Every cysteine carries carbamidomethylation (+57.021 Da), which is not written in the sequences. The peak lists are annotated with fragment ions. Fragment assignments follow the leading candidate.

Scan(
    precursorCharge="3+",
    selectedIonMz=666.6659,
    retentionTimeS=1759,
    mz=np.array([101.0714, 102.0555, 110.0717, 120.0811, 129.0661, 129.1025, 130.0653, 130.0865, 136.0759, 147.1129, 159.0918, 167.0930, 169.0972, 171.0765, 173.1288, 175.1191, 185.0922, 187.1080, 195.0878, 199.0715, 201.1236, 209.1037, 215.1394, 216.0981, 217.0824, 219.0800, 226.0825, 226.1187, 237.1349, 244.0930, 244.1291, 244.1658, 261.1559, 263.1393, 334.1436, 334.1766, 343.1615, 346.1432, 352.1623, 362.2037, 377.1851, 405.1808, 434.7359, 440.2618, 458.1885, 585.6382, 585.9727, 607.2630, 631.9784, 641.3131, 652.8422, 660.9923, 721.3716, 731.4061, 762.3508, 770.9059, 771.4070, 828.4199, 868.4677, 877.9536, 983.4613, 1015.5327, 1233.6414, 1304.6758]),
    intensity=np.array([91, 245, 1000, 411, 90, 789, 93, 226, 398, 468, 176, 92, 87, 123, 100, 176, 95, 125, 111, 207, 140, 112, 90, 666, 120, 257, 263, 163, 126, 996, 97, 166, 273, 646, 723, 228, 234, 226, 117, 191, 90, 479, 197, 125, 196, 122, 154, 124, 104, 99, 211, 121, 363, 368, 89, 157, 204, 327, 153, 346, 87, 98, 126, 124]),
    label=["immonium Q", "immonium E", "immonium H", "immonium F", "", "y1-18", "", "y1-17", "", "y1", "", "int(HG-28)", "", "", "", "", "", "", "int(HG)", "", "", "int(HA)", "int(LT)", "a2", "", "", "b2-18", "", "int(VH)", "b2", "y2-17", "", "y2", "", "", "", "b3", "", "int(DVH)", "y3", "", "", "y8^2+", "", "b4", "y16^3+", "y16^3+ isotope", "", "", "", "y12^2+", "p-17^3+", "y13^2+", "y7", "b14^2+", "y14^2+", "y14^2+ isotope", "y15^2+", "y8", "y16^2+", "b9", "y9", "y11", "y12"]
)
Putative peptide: NEVDVHAAFFHGQALTNK [very strong, 99%]
Mods: none; Formula: C89H132N26O27; Calculated monoisotopic mass: 1996.9755 Da; Species: Homo sapiens; Precursor neutral mass: 1996.976 Da

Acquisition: Sample source (organism): Homo sapiens. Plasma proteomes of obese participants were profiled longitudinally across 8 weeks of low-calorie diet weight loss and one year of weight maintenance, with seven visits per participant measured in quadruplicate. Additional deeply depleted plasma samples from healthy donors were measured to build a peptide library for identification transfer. Sample conditions: material: blood plasma. Fragmentation type: HCD.